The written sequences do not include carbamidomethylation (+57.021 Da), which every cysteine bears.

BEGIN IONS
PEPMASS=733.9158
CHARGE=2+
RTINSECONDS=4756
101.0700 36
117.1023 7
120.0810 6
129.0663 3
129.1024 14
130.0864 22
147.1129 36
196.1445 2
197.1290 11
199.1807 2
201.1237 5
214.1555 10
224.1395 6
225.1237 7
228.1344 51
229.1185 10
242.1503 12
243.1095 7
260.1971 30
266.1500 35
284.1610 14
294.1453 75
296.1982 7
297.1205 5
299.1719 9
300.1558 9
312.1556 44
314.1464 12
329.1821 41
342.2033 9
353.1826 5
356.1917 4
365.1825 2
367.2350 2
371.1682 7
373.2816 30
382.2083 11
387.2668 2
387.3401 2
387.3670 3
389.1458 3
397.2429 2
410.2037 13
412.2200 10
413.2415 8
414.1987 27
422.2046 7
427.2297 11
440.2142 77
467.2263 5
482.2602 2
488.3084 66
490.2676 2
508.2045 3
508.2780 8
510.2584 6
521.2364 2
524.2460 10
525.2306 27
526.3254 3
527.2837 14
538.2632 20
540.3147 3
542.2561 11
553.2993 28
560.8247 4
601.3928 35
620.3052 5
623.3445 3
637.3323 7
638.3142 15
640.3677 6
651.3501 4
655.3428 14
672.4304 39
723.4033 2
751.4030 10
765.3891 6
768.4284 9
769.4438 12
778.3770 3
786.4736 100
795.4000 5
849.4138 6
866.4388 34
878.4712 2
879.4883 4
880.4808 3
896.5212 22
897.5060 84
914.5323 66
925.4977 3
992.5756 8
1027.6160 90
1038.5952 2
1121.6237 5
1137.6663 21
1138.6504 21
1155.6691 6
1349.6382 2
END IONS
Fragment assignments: 147.1129 y1 | 260.1971 y2 | 373.2816 y3 | 488.3084 y4 | 601.3928 y5 | 672.4304 y6 | 786.4736 y7 | 914.5323 y8 | 1027.6160 y9 | 1155.6691 y10 | 312.1556 b3 | 440.2142 b4 | 553.2993 b5 | 795.4000 b7 | 866.4388 b8 | 129.1024 y1-18 | 130.0864 y1-17 | 769.4438 y7-17 | 896.5212 y8-18 | 897.5060 y8-17 | 1137.6663 y10-18 | 1138.6504 y10-17 | 294.1453 b3-18 | 422.2046 b4-18 | 778.3770 b7-17 | 849.4138 b8-17 | 284.1610 a3 | 412.2200 a4 | 201.1237 int(TV) | 214.1555 int(QL-28) | 228.1344 int(VQ) | 229.1185 int(ID) | 242.1503 int(QL) | 243.1095 int(QN) | 299.1719 int(NAI) | 300.1558 int(AID) | 314.1464 int(QNA) | 329.1821 int(TVQ) | 342.2033 int(IDL) | 356.1917 int(LQN) | 413.2415 int(AIDL) | 414.1987 int(NAID) | 427.2297 int(LQNA) | 101.0700 imm(Q)
Rank 1: [Gln->pyro-Glu]-QTVQLQNAIDLLK, 0.99
Precursor error: +2.0 ppm; Share of listed intensity explained: 77%; Backbone bonds with an ion: 10 of 12; Source protein: S46 family peptidase (FUT82_12200, A0A0B7GRI3); Observed mass: 1465.817 Da

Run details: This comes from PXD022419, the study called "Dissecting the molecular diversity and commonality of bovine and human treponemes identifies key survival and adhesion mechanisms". Recorded for this sample: organism: Treponema phagedenis; material: cell pellet. Protease used: trypsin. MS used: Q Exactive.